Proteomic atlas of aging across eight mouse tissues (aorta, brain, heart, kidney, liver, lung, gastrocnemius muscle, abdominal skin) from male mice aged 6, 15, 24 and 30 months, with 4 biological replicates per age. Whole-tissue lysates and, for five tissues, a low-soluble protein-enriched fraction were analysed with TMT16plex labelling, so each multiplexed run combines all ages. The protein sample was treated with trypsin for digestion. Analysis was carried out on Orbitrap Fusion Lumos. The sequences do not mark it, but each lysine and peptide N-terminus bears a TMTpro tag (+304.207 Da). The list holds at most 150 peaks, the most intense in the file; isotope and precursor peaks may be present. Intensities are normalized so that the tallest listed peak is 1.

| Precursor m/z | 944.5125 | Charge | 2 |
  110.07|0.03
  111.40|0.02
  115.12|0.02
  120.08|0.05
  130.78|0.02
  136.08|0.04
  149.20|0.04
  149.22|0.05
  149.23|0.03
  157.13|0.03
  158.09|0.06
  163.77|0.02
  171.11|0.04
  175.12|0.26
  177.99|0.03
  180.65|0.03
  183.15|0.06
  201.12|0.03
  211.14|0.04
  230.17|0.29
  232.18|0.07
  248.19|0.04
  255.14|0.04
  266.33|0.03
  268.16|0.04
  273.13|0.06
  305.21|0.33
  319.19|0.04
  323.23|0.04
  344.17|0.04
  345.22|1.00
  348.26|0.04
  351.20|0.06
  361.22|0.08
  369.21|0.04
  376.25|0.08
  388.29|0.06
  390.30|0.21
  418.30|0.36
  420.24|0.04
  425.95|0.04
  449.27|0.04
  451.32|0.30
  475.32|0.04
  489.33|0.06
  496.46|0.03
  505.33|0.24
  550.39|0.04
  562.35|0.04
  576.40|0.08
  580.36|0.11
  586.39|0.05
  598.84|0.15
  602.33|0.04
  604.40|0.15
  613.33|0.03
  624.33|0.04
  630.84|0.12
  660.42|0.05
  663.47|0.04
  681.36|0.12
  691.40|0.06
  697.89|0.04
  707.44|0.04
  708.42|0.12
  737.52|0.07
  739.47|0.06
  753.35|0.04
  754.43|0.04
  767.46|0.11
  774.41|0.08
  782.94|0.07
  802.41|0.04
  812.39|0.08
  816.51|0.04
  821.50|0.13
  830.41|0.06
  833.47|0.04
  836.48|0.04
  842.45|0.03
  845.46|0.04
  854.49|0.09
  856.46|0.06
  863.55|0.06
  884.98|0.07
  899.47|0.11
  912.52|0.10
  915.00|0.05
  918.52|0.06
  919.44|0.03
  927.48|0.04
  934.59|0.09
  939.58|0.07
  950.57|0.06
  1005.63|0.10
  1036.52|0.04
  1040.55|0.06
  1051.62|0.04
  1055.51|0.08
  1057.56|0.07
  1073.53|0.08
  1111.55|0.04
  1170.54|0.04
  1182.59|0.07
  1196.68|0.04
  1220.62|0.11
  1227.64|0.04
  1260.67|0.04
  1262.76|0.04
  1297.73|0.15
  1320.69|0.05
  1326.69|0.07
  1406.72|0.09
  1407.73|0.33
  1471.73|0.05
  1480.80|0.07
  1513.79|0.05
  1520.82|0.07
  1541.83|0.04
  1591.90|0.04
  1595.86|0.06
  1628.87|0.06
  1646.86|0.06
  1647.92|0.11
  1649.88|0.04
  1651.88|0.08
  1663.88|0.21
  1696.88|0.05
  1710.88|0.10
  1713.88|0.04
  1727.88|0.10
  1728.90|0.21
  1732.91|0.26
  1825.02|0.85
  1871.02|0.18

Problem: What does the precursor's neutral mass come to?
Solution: Result 1887.010 Da; calc: (m/z − 1.00728) × 2.

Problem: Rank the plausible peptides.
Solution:
* ISVYSIM[Oxidation]GGSIDGLR (99%)

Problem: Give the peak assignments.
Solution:
mz,ion
136.08,Y immonium
158.09,y1-NH3
175.12,y1
305.21,intact tag
345.22,y3
390.30,a1
418.30,b1
505.33,b2
576.40,a3
586.39,b3-H2O
604.40,b3
739.47,a4
767.46,b4
774.41,y8
836.48,b5-H2O
854.49,b5
1057.56,y11-CH4SO
1220.62,y12-CH4SO
1406.72,y14-CH4SO

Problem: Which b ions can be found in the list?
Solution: b1, b2, b3, b4 and b5.

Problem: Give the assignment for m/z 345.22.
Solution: Peak m/z 345.22 -> y3: the last 3 residues (GLR), charge 1+.

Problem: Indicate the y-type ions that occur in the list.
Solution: y1, y3 and y8.

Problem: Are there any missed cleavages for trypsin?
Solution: It has none.